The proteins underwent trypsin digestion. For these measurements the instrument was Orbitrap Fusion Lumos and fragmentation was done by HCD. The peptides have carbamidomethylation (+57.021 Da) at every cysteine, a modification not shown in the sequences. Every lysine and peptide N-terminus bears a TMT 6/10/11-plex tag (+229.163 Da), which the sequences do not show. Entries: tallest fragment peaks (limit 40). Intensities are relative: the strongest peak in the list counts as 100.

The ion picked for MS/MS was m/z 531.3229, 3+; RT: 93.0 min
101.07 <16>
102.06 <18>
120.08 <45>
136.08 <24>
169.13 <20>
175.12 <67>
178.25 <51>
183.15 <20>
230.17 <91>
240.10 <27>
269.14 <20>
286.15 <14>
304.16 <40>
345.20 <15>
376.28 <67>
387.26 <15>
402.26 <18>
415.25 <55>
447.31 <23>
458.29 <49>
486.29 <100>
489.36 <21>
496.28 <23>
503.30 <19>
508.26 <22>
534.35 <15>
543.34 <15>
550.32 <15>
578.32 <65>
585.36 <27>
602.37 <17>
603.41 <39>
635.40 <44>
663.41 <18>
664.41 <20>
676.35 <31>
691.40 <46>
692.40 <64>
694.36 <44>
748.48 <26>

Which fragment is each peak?
- y1 +K, 376.28
- y2 +L, 489.36
- y3 +N, 603.41
- b1 +D, 345.20
- b2 +Y, 508.26
- b4 +VS, 694.36
- b4-H2O, 676.35
- Y immonium, 136.08
- whole tag, 230.17

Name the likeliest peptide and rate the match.
DYVSVPVNLK 99%

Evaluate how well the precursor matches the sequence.
Theoretical m/z = 531.3202, thus error = +5.1 ppm.

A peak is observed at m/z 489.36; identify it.
The peak at m/z 489.36 is assigned to y2, which represents the last 2 residues (LK), charge 1+.